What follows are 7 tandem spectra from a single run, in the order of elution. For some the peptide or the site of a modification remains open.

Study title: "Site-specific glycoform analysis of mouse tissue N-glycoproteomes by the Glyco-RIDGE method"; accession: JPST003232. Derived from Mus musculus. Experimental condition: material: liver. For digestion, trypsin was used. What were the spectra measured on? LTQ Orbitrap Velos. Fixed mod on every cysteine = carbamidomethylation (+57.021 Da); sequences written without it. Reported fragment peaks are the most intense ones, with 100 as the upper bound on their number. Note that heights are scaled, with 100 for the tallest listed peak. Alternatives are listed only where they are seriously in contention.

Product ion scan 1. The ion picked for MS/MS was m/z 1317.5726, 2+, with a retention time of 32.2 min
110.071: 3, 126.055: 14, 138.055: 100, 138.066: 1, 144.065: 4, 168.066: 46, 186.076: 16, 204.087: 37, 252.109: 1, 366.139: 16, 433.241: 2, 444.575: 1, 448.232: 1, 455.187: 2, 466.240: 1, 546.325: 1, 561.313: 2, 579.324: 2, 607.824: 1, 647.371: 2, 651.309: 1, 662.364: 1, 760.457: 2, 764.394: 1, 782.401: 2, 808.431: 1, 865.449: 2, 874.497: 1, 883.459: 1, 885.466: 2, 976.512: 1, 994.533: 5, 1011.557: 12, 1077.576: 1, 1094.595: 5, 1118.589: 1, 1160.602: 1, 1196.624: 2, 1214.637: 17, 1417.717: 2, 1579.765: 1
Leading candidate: HN(+1622.58)LTITQGK (0.90)
Monoisotopic mass: 2633.1325 Da; Error: -0.7 ppm; Explained intensity: 87%; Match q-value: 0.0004; Protein's organism: Mus musculus
Peak identities: 433.241 is y4, 546.325 is y5, 647.371 is y6, 760.457 is y7, 874.497 is y8, 252.109 is b2, 466.240 is b4, 579.324 is b5, 808.431 is b7, 865.449 is b8, 448.232 is b4-H2O, 561.313 is b5-H2O, 662.364 is b6-H2O, 138.055 is ox HexNAc fragment, 144.065 is ox HexNAc fragment, 168.066 is ox HexNAc-2H2O, 186.076 is ox HexNAc-H2O, 204.087 is ox HexNAc, 366.139 is ox HexHexNAc, 607.824 is Y1 2+, 1011.557 is Y0, 1214.637 is Y1, 1417.717 is Y2, 1579.765 is Y3, 110.071 is imm. H

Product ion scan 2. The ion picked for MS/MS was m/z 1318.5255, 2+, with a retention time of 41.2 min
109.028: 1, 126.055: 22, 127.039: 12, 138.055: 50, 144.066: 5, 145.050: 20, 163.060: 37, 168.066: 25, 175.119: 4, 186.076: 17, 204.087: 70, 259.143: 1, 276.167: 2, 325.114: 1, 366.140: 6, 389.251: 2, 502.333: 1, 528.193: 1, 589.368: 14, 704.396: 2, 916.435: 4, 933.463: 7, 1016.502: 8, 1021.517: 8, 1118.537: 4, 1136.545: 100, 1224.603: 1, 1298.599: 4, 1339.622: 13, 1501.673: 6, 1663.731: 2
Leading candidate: DN(+1702.58)DSLITR (0.90)
Monoisotopic mass: 2635.0377 Da; Error: -0.5 ppm; Explained intensity: 73%; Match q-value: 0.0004; Protein's organism: Mus musculus
Peak identities: 175.119 is y1, 276.167 is y2, 389.251 is y3, 502.333 is y4, 589.368 is y5, 704.396 is y6, 259.143 is y2-NH3, 138.055 is ox HexNAc fragment, 144.066 is ox HexNAc fragment, 168.066 is ox HexNAc-2H2O, 186.076 is ox HexNAc-H2O, 204.087 is ox HexNAc, 366.140 is ox HexHexNAc, 528.193 is ox Hex2HexNAc, 933.463 is Y0, 1136.545 is Y1, 1339.622 is Y2, 1501.673 is Y3, 1663.731 is Y4

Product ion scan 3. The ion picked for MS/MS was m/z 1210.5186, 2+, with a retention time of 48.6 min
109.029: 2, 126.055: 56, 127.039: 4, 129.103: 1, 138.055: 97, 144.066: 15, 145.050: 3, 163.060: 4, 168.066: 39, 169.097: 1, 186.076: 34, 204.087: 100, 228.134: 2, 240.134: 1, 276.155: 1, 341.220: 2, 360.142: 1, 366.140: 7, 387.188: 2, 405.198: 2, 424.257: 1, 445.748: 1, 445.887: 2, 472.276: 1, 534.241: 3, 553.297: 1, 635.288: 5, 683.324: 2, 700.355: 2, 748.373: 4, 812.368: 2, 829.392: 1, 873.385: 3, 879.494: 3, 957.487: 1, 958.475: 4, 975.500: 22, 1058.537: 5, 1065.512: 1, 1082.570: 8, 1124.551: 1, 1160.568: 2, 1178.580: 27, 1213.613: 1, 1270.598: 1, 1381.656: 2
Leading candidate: LNLTEEEK with an N-glycan of about 1445 Da, composition not settled (0.90)
Peak identities: 276.155 is y2, 405.198 is y3, 534.241 is y4, 635.288 is y5, 748.373 is y6, 228.134 is b2, 341.220 is b3, 700.355 is b6, 829.392 is b7, 129.103 is y1-H2O, 387.188 is y3-H2O, 424.257 is b4-H2O, 553.297 is b5-H2O, 683.324 is b6-NH3, 812.368 is b7-NH3, 138.055 is ox HexNAc fragment, 144.066 is ox HexNAc fragment, 168.066 is ox HexNAc-2H2O, 186.076 is ox HexNAc-H2O, 204.087 is ox HexNAc, 366.140 is ox HexHexNAc, 975.500 is Y0, 1178.580 is Y1, 1381.656 is Y2, 360.142 is int(TEE)

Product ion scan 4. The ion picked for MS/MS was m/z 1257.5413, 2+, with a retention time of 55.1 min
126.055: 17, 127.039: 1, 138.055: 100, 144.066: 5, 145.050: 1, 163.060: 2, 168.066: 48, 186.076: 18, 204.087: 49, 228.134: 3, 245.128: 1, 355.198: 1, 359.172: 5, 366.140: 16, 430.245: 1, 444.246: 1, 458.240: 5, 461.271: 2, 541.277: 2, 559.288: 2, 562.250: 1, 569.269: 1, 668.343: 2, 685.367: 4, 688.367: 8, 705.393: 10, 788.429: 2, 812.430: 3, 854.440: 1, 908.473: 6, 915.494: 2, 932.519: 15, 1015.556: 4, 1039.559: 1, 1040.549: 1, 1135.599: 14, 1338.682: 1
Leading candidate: VQPFN(+1581.56)VTK (0.90)
Monoisotopic mass: 2513.0678 Da; Error: +0.1 ppm; Explained intensity: 86%; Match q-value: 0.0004; Protein's organism: Mus musculus
Peak identities: 461.271 is y4, 705.393 is y6, 228.134 is b2, 685.367 is b6, 444.246 is y4-NH3, 688.367 is y6-NH3, 569.269 is b5-NH3, 668.343 is b6-NH3, 138.055 is ox HexNAc fragment, 144.066 is ox HexNAc fragment, 168.066 is ox HexNAc-2H2O, 186.076 is ox HexNAc-H2O, 204.087 is ox HexNAc, 366.140 is ox HexHexNAc, 932.519 is Y0, 1135.599 is Y1, 1338.682 is Y2, 245.128 is int(PF), 359.172 is int(PFN), 458.240 is int(PFNV), 559.288 is int(PFNVT)

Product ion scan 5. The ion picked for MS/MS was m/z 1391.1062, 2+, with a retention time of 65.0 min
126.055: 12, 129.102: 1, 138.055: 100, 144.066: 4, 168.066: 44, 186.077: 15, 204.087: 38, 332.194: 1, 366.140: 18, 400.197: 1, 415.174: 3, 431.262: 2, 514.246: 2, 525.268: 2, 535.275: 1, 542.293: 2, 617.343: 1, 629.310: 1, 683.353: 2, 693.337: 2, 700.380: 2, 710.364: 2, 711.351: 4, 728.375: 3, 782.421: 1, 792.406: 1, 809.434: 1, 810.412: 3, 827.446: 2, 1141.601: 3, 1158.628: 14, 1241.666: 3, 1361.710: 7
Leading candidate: VTINNWVAN(+1622.58)K (0.90)
Monoisotopic mass: 2780.2009 Da; Error: -1.1 ppm; Explained intensity: 91%; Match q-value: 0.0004; Protein's organism: Mus musculus
Peak identities: 332.194 is y3, 431.262 is y4, 617.343 is y5, 542.293 is b5, 728.375 is b6, 827.446 is b7, 129.102 is y1-H2O, 525.268 is b5-NH3, 710.364 is b6-H2O, 711.351 is b6-NH3, 809.434 is b7-H2O, 810.412 is b7-NH3, 700.380 is a6, 138.055 is ox HexNAc fragment, 144.066 is ox HexNAc fragment, 168.066 is ox HexNAc-2H2O, 186.077 is ox HexNAc-H2O, 204.087 is ox HexNAc, 366.140 is ox HexHexNAc, 1158.628 is Y0, 1361.710 is Y1, 400.197 is int(NWV), 415.174 is int(NNW), 514.246 is int(NNWV)

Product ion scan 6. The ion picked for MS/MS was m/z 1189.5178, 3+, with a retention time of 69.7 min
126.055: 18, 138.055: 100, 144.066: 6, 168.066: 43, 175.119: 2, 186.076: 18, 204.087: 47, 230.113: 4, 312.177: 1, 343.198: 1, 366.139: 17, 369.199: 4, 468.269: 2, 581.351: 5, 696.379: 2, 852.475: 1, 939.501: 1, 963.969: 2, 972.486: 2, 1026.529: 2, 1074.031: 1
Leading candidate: TQLTCSLN(+1622.58)SSGVDIVGHR (0.90)
Monoisotopic mass: 3565.5347 Da; Error: -0.9 ppm; Explained intensity: 93%; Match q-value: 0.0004; Protein's organism: Mus musculus
Peak identities: 175.119 is y1, 312.177 is y2, 369.199 is y3, 468.269 is y4, 581.351 is y5, 696.379 is y6, 852.475 is y8, 939.501 is y9, 1026.529 is y10, 230.113 is b2, 343.198 is b3, 138.055 is ox HexNAc fragment, 144.066 is ox HexNAc fragment, 168.066 is ox HexNAc-2H2O, 186.076 is ox HexNAc-H2O, 204.087 is ox HexNAc, 366.139 is ox HexHexNAc, 972.486 is Y0 2+, 1074.031 is Y1 2+

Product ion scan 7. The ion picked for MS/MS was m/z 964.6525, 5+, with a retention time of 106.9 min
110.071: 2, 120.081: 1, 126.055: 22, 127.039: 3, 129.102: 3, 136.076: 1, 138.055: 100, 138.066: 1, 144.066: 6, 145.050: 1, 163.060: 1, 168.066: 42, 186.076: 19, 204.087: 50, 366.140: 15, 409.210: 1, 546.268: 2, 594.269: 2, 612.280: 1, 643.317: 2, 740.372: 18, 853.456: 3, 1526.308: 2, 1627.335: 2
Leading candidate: no reliable match